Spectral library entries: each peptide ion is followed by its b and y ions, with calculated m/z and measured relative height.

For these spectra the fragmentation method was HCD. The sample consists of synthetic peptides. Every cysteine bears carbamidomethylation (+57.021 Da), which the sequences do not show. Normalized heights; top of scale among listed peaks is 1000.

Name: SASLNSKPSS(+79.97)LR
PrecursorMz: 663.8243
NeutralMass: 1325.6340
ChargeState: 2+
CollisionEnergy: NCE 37
Mass       I(rel)     Ion
================================
159.076    620        b2
175.119    480        y1
246.108    1000       b3
288.203    530        y2
359.193    80         b4
384.194    40         y6^2+
473.235    70         b5
560.267    50         b6
639.286    190        y5
767.381    60         y6
968.456    60         y8
$$$$

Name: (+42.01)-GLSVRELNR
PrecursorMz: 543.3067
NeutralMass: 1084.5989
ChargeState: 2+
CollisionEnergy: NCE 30
Mass       I(rel)     Ion
================================
175.119    1000       y1
213.123    400        b2
289.162    160        y2
300.155    350        b3
344.198    50         y5^2+
393.733    110        y6^2+
399.224    50         b4
402.246    540        y3
437.249    80         y7^2+
493.791    70         y8^2+
531.289    440        y4
555.325    220        b5
684.367    330        b6
797.452    260        b7
911.495    760        b8
$$$$

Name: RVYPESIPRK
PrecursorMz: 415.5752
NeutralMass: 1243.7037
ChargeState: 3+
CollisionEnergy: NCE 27
Mass       I(rel)     Ion
================================
200.637    90         y3^2+
256.177    70         b2
257.179    30         y4^2+
258.650    60         b4^2+
300.695    50         y5^2+
303.214    10         y2
323.171    50         b5^2+
366.687    30         b6^2+
400.267    1000       y3
413.743    80         y7^2+
419.240    840        b3
513.351    100        y4
549.806    20         b9^2+
600.383    490        y5
645.336    310        b5
729.425    100        y6
732.367    500        b6
826.478    40         y7
845.452    30         b7
$$$$

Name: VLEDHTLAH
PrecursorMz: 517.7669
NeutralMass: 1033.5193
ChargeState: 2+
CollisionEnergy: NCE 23
Mass       I(rel)     Ion
================================
156.077    690        y1
213.160    510        b2
227.114    130        y2
289.656    10         y5^2+
340.198    50         y3
342.202    80         b3
347.169    60         y6^2+
411.691    500        y7^2+
441.246    110        y4
457.229    70         b4
468.233    900        y8^2+
578.305    180        y5
594.288    80         b5
693.331    280        y6
695.336    70         b6
808.420    110        b7
822.374    1000       y7
879.457    600        b8
935.458    90         y8
$$$$

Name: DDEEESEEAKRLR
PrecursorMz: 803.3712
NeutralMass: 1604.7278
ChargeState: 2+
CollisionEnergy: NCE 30
Mass       I(rel)     Ion
================================
175.119    290        y1
231.061    90         b2
288.203    70         y2
360.104    90         b3
386.743    70         y6^2+
489.146    70         b4
494.780    240        y8^2+
559.302    210        y9^2+
623.823    210        y10^2+
643.436    80         y5
688.344    1000       y11^2+
745.858    720        y12^2+
1318.539   70         b11
$$$$

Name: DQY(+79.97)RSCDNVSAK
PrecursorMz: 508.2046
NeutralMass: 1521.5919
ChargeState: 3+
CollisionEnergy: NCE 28
Mass       I(rel)     Ion
================================
147.113    130        y1
218.150    90         y2
244.093    110        b2
305.182    210        y3
365.631    20         b5^2+
404.250    100        y4
518.293    130        y5
518.746    90         y9^2+
560.182    40         b8^2+
609.716    30         b9^2+
633.320    150        y6
640.260    1000       y10^2+
704.290    40         y11^2+
793.351    30         y7
880.383    20         y8
1005.313   20         b7
1119.356   20         b8
$$$$

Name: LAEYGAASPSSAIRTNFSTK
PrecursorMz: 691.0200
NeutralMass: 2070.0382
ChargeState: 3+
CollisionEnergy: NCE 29
Mass       I(rel)     Ion
================================
147.113    50         y1
185.128    360        b2
248.160    40         y2
314.171    270        b3
335.193    30         y3
477.234    40         b4
482.261    10         y4
596.304    10         y5
654.849    380        y12^2+
698.365    390        y13^2+
733.884    480        y14^2+
769.402    260        y15^2+
797.913    1000       y16^2+
853.453    20         y7
879.444    530        y17^2+
943.966    210        y18^2+
966.537    20         y8
979.484    110        y19^2+
1037.574   10         y9
1211.638   20         y11
1308.691   110        y12
1395.723   20         y13
1466.760   10         y14
$$$$

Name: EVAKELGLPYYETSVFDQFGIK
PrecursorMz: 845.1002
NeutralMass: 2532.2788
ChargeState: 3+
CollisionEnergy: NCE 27
Mass       I(rel)     Ion
================================
147.113    110        y1
159.113    20         y3^2+
229.118    50         b2
260.197    30         y2
300.155    30         b3
317.218    130        y3
420.745    20         b8^2+
428.250    40         b4
464.287    140        y4
469.271    110        b9^2+
477.258    20         y8^2+
550.803    60         b10^2+
557.293    50         b5
571.298    20         y10^2+
592.345    130        y5
632.335    60         b11^2+
670.377    100        b6
696.856    40         b12^2+
707.372    280        y6
727.398    60         b7
747.380    30         b13^2+
840.483    670        b8
847.409    140        y14^2+
854.441    1000       y7
937.535    20         b9
953.509    320        y8
1040.541   470        y9
1100.599   300        b10
1109.041   20         b19^2+
1141.589   400        y10
1153.091   20         y20^2+
1263.662   80         b11
1270.631   180        y11
1392.705   40         b12
1433.695   110        y12
1580.784   10         b14
1596.758   30         y13
1693.811   20         y14
$$$$

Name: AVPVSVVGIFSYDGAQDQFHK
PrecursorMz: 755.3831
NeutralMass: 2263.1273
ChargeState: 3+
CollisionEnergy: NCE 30
Mass       I(rel)     Ion
================================
147.113    210        y1
171.113    290        b2
268.166    60         b3
401.696    40         y6^2+
431.240    80         y3
465.725    340        y8^2+
523.239    370        y9^2+
559.299    190        y4
604.770    230        y10^2+
648.286    200        y11^2+
652.403    310        b7
674.326    90         y5
721.820    330        y12^2+
778.362    70         y13^2+
802.384    150        y6
806.873    540        y14^2+
856.407    490        y15^2+
873.421    150        y7
905.942    90         y16^2+
930.443    450        y8
949.458    660        y17^2+
998.992    90         y18^2+
1045.470   1000       y9
1047.518   490        y19^2+
1208.533   250        y10
1295.565   380        y11
1442.634   300        y12
1612.739   170        y14
$$$$

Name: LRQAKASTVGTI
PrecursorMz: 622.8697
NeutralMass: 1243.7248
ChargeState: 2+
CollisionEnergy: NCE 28
Mass       I(rel)     Ion
================================
132.102    101        y1
233.150    275        y2
270.192    145        b2
290.171    130        y3
378.230    58         b7^2+
389.239    159        y4
398.251    43         b3
428.754    159        b8^2+
469.288    928        b4
478.288    942        b9^2+
490.287    130        y5
506.799    348        b10^2+
557.322    1000       b11^2+
566.328    783        y11^2+
577.319    72         y6
597.383    565        b5
648.356    87         y7
668.420    377        b6
755.452    246        b7
776.451    43         y8
856.500    217        b8
955.568    348        b9
975.547    101        y10
1012.590   217        b10
$$$$

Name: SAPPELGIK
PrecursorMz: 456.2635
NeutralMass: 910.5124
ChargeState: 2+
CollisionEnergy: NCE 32
Mass       I(rel)     Ion
================================
147.113    70         y1
159.076    110        b2
317.218    30         y3
328.703    120        y6^2+
377.229    1000       y7^2+
430.302    60         y4
559.345    30         y5
656.398    550        y6
753.451    360        y7
$$$$

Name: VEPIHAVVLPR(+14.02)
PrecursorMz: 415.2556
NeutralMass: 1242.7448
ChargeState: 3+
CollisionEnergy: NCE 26
Mass       I(rel)     Ion
================================
189.135    40         y1
229.118    310        b2
286.187    100        y2
399.271    100        y3
403.256    1000       y7^2+
459.798    80         y8^2+
498.340    240        y4
508.324    740        y9^2+
572.846    60         y10^2+
597.408    320        y5
647.351    10         b6
668.445    480        y6
805.504    180        y7
918.588    20         y8
$$$$

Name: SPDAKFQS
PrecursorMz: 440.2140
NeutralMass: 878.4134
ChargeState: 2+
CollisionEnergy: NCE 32
Mass       I(rel)     Ion
================================
106.050    200        y1
185.092    550        b2
234.108    80         y2
300.119    220        b3
371.156    200        b4
381.177    90         y3
387.693    100        b7^2+
396.698    1000       y7^2+
499.251    60         b5
509.272    220        y4
580.309    360        y5
646.320    80         b6
695.336    760        y6
792.389    80         y7
$$$$

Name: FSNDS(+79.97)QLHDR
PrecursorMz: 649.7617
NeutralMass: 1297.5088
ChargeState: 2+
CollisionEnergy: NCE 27
Mass       I(rel)     Ion
================================
175.119    420        y1
235.108    340        b2
290.146    660        y2
334.677    20         y5^2+
349.151    100        b3
418.177    70         y6^2+
427.205    1000       y3
464.178    350        b4
475.690    130        y7^2+
532.711    950        y8^2+
540.289    390        y4
576.227    1000       y9^2+
668.347    280        y5
835.346    330        y6
872.319    40         b7
950.373    180        y7
1009.378   130        b8
1064.416   270        y8
1124.404   130        b9
1151.448   80         y9
$$$$